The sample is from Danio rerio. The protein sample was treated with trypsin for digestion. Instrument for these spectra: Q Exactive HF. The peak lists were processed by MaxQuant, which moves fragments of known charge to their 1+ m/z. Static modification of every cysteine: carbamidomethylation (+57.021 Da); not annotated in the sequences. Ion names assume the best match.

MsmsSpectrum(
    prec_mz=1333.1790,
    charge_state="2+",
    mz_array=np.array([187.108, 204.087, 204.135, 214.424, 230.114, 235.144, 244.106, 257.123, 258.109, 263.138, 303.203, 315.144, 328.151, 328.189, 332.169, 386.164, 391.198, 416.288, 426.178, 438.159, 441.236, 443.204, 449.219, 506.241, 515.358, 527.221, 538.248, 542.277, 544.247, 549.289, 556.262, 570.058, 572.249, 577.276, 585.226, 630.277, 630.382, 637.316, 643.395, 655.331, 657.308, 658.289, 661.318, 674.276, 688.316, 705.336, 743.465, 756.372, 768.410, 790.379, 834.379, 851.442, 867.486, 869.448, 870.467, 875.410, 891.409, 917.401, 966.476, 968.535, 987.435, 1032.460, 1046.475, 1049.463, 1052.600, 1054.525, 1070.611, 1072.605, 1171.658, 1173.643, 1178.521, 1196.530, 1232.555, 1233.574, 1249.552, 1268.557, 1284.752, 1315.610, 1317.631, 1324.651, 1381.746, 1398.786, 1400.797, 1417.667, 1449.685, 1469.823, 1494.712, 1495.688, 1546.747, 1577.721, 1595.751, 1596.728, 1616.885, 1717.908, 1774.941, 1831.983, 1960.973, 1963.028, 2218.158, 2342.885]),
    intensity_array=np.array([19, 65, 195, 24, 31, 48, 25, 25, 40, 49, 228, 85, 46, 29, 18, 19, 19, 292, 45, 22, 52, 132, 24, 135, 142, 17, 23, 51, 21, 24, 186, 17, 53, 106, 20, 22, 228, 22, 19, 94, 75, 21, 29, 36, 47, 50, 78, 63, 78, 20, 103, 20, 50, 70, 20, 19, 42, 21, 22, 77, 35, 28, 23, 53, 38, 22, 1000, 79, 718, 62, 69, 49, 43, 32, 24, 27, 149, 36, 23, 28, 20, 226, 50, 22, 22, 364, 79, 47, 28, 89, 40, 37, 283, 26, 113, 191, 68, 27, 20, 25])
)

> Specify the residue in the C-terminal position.
K, that is, lysine.

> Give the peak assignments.
204.135,y2 +GK
303.203,y3 +V
416.288,y4 +L
515.358,y5 +V
630.382,y6 +D
743.465,y7 +I
1070.611,y10 +PTE
1171.658,y11 +T
1284.752,y12 +I
1398.786,y13 +N
1469.823,y14 +A
1616.885,y15 +F
1774.941,y17 +GT
1831.983,y18 +G
263.138,b2 +YV
449.219,b3 +W
506.241,b4 +G
577.276,b5 +A
705.336,b6 +Q
834.379,b7 +E
891.409,b8 +G
1049.463,b10 +GT
1196.530,b11 +F
1494.712,b14 +ANI
1595.751,b15 +T
187.108,y2-NH3
1052.600,y10-H2O
1381.746,y13-NH3
688.316,b6-NH3
1178.521,b11-H2O
1249.552,b12-H2O
1577.721,b15-H2O
235.144,a2
1324.651,p-NH3^2
230.114,QE-CO internal
244.106,WG internal
257.123,GAQ internal
258.109,QE internal
315.144,WGA internal
328.151,PTE internal
328.189,IDV internal
441.236,PTEI internal
443.204,WGAQ internal
556.262,PTEID internal
655.331,PTEIDV internal

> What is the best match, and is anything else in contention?
YVWGAQEGGTFANITPTEIDVLVGK
P(correct): 0.99
Alternative assignments: none

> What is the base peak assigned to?
mz=1070.611; ion=y10; description=the last 10 residues (PTEIDVLVGK), charge 1+

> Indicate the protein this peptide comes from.
Profilin (pfn2b, A0A0R4IPL1), residues 30 to 54.

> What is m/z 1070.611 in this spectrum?
That's y10 at m/z 1070.611, in other words the last 10 residues (PTEIDVLVGK), charge 1+.

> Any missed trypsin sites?
None.